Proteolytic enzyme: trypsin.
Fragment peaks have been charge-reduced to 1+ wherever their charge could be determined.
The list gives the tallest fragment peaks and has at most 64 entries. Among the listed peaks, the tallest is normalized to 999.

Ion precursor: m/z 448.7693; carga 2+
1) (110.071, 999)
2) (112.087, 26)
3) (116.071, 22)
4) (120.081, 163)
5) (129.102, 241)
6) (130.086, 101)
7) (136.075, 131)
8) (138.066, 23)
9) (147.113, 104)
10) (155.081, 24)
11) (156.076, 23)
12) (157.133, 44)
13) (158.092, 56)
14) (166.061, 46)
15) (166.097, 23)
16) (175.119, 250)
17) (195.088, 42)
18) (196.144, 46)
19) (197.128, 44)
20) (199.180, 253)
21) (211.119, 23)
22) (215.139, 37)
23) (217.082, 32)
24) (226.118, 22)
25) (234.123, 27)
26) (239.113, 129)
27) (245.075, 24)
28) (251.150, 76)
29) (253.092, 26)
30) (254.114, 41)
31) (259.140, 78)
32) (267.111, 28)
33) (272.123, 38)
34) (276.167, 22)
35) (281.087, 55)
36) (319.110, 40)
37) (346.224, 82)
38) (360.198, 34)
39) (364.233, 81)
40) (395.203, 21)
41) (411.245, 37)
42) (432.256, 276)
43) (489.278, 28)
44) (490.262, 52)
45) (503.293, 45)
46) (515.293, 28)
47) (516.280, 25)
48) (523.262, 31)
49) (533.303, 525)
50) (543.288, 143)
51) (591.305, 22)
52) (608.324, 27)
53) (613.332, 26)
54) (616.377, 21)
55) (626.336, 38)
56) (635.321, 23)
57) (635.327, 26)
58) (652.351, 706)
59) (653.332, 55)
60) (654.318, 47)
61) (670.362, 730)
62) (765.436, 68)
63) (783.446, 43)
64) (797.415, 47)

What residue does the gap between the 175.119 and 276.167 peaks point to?
The residue mass of threonine (T) is 101.048, which matches the gap of 101.048.

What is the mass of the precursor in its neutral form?
(m/z − 1.00728) × 2 = 895.524 Da.

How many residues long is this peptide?
The peptide has 8 residues.

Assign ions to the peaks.
110.071 (immonium H); 112.087 (immonium R-NH3); 158.092 (y1-NH3); 175.119 (y1); 199.180 (a2); 211.119 (int HT-CO); 239.113 (int HT); 251.150 (int IH); 259.140 (y2-NH3); 276.167 (y2); 346.224 (b3-H2O); 364.233 (b3); 395.203 (int HTGV); 432.256 (y4); 515.293 (y5-H2O); 516.280 (y5-NH3); 533.303 (y5); 652.351 (y6-H2O); 653.332 (y6-NH3); 670.362 (y6); 765.436 (y7-H2O); 783.446 (y7)

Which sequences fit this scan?
1) LIHTGVTR [99%]

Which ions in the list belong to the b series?
b3.